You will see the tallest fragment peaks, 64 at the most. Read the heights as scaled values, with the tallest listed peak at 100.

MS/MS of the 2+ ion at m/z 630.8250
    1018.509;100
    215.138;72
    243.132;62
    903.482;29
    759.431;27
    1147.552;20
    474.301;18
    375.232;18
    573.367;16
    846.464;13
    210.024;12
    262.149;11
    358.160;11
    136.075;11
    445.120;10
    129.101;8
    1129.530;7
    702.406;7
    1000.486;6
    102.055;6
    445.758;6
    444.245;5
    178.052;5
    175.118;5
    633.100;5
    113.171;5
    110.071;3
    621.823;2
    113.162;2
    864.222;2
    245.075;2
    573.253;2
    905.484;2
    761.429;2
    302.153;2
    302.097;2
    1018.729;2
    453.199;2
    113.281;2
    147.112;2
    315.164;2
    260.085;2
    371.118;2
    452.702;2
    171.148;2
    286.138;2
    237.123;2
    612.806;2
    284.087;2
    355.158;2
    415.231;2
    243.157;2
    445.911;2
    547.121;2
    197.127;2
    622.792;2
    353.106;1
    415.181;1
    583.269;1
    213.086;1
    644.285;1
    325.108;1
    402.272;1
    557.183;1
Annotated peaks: 175.12 is y(1), 262.15 is y(2), 375.23 is y(3), 474.30 is y(4), 573.37 is y(5), 702.41 is y(6), 759.43 is y(7), 846.46 is y(8), 903.48 is y(9), 1018.51 is y(10), 1147.55 is y(11), 243.13 is b(2), 358.16 is b(3), 415.18 is b(4), 1129.53 is y(11)-H2O, 215.14 is a(2), 621.82 is precursor-H2O^2, 245.08 is internal ED, 260.09 is internal DGS, 284.09 is internal EDG-H2O, 286.14 is internal GEV, 302.10 is internal EDG, 102.06 is immonium E
Call: IEDGSGEVVLSR
Chance of being right: 99%
Mods: none
Chemical formula: C52H89N15O21
Calculated monoisotopic mass: 1259.6357 Da
Precursor error: -0.2 ppm
Explained intensity: 77%
Backbone bonds with an ion: 11 of 11
Termini: one end was not made by the enzyme

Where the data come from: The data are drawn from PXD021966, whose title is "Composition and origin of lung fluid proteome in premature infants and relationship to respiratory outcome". The sample comes from Homo sapiens. Experimental condition: material: tracheal aspirate; clinical group: intubated premature infant with lung injury. The digestion used trypsin. The instrument in this experiment was Q Exactive; ions were fragmented by HCD.